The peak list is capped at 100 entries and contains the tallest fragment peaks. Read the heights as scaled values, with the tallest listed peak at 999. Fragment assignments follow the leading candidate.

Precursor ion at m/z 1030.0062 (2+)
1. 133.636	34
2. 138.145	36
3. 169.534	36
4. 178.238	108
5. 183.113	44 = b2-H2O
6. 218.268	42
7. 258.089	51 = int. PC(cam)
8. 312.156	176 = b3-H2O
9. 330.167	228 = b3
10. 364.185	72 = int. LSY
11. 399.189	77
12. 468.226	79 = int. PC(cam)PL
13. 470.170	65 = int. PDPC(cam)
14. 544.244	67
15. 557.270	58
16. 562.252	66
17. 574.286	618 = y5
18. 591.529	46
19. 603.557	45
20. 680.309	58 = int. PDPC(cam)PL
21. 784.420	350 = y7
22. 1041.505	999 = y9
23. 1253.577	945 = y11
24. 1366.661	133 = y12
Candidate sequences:
- ISELSYLPDPC(cam)PLPSNEK, 0.90
Matched intensity: 86% | Cleavages seen: 6 of 17 | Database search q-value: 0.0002 | Neutral mass: 2057.998 Da | Residues whose order the peaks leave open: I1-E3, L4-Y6, P8-D9, P10-C11, P12-L13, P14-K18

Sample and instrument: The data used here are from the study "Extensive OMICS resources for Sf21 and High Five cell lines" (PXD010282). The study's record names Spodoptera frugiperda and Trichoplusia ni. Recorded for this sample: strain: High Five; material: cells; extract: tryptic peptides, high pH reversed-phase prefractionated; method: MaxQuant Andromeda peak list, HCD FTMS. Proteins were digested with trypsin. Processing: isotope clusters collapsed and converted to charge 1; other peaks left as measured.